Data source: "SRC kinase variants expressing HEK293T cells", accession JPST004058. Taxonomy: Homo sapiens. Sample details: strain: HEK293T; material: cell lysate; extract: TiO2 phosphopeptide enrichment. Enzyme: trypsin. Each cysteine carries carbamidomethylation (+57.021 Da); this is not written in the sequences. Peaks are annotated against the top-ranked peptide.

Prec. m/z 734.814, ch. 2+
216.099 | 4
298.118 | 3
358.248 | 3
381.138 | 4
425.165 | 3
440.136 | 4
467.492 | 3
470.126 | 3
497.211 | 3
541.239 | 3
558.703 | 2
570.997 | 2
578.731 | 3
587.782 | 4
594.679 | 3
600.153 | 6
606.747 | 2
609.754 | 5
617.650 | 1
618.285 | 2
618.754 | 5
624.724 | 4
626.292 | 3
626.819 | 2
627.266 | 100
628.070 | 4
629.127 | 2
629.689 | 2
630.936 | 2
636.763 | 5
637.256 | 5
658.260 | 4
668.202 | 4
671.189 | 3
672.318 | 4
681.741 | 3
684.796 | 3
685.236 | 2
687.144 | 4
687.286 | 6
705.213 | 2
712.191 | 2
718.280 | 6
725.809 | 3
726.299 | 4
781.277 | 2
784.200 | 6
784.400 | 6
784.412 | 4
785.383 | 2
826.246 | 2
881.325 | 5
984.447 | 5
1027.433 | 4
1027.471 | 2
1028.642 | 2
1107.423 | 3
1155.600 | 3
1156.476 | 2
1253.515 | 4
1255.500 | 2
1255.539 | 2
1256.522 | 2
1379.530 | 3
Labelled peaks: {"y6": 784.40, "y7": 1027.43, "y8": 1156.48, "y8++": 578.73, "y9": 1253.52, "y9++": 627.27, "b2": 216.10, "b5": 685.24, "y9-NH3++": 618.75, "b4-NH3": 425.17, "b5-NH3": 668.20, "b6-NH3": 781.28, "precursor-H2O++": 725.81, "precursor-NH3++": 726.30, "internal-Y(+79.97)IY(+79.97)": 600.15, "internal-Y(+79.97)IY(+79.97)A": 671.19, "internal-PEY(+79.97)IY(+79.97)": 826.25}
Best candidate: TNPEY(+79.97)IY(+79.97)APLK (confidence 90%)
Formula: C62H95N13O24P2
Backbone bonds with an ion: 4 of 10
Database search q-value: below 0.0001
From protein: NF-kappa-B-repressing factor (NKRF, O15226)
Protein positions: 212-222
Taxon: Homo sapiens
Order taken from the database: T1-N2, I6-K11